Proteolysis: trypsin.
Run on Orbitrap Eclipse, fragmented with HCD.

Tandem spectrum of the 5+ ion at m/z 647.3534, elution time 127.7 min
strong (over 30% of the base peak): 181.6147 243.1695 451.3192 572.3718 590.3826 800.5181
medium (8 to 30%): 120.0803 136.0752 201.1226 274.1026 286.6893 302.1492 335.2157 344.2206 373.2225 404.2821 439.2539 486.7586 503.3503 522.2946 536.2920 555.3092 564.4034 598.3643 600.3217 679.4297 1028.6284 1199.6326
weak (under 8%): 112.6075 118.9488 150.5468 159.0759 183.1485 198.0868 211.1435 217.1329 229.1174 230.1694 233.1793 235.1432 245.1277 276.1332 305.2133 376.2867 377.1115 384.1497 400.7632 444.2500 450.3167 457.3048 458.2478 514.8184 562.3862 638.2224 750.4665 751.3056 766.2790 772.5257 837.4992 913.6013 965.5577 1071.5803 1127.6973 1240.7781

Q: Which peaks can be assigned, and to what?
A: y1 +K(+304.21) at 451.3192 | y2 +L at 564.4034 | y3 +D at 679.4297 | y4 +A at 750.4665 | y5 +S at 837.4992 | y7 +GA at 965.5577 | b1 +(+304.21)-V at 404.2821 | b2 +V at 503.3503 | b3 +S at 590.3826 | b5 +PI at 800.5181 | b6 +I at 913.6013 | b7 +D at 1028.6284 | b8 +V at 1127.6973 | b9 +I at 1240.7781 | b3-H2O at 572.3718 | a1 at 376.2867 | a3 at 562.3862 | a5 at 772.5257 | internal-AS at 159.0759 | internal-PI-CO at 183.1485 | internal-ID-CO at 201.1226 | internal-PI at 211.1435 | internal-ID at 229.1174 | internal-SAD at 274.1026 | internal-FQ at 276.1332 | internal-NM(+15.99)D at 377.1115 | internal-PIID at 439.2539 | immonium F at 120.0803 | immonium Y at 136.0752 | cleaved tag at 305.2133

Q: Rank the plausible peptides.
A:
- (+304.21)-VVSPIIDVINM(+15.99)DNFQYVGASADLK(+304.21) [0.99]

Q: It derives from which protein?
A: Polypeptide N-acetylgalactosaminyltransferase 2 (GALNT2, Q10471), residues 248 to 271.

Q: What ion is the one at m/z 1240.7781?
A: Ion: b9. m/z: 1240.7781. Corresponds to the first 9 residues (VVSPIIDVI), charge 1+.

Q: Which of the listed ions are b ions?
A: b1, b2, b3, b5, b6, b7, b8 and b9.

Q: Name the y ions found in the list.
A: y1, y2, y3, y4, y5 and y7.